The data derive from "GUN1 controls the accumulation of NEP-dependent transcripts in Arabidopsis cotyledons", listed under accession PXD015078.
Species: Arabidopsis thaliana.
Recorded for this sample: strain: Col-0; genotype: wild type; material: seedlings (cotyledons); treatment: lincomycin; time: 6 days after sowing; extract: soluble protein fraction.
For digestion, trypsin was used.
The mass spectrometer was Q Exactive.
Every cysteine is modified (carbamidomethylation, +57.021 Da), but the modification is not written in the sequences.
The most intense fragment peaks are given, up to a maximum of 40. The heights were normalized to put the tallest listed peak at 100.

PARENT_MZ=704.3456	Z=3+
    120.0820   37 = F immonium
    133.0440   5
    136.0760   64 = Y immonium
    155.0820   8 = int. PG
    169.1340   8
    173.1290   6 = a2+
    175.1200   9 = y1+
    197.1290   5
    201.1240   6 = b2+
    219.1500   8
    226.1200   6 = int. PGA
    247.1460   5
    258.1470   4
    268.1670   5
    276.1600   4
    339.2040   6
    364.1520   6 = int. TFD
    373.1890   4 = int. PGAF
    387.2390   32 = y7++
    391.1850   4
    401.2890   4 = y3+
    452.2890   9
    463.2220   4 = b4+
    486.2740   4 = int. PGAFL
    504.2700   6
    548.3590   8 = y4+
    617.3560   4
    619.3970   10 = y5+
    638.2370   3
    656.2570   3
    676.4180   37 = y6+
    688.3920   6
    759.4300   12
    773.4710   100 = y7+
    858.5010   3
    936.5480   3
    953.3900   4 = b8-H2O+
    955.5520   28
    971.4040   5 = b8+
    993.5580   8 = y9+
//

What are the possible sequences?
VTFDYETDFGYPGAFLIR
How sure: 99%